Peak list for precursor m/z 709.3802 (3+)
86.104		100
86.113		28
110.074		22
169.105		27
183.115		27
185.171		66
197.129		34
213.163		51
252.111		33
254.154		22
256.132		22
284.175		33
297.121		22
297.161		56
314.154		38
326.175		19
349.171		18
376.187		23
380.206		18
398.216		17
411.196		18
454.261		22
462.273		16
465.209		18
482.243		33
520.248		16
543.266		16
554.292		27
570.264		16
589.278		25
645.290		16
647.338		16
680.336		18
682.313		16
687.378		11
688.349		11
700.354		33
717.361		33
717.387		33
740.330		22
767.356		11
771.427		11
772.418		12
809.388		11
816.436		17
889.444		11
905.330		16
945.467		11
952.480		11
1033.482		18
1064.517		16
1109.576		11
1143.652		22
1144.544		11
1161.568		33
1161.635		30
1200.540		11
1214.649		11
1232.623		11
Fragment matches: y2 (284.175), y3 (398.216), y5 (554.292), y6 (717.361), y7 (816.436), y8(2+) (482.243), y9 (1064.517), y10 (1161.635), y11 (1232.623), b2 (213.163), y3-18 (380.206), y6-17 (700.354), y10-17 (1144.544), y11-18 (1214.649), a2 (185.171), int(SAP) (256.132), int(PAQN) (411.196), imm H (110.074)
Rank 1: VIISAPAQNAPTFVYGVNHK
Probability correct: 99%
Alternatives: none found
Chemical formula: C98H152N26O27; Calculated mass: 2125.1320 Da; Mass error: -6.2 ppm; Share of listed intensity explained: 34%; Bonds covered: 10 of 19; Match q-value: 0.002; Measured neutral mass: 2125.119 Da

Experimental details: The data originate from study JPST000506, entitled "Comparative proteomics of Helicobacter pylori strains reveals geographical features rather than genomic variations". Sample conditions: organism: Helicobacter pylori. Enzyme: trypsin.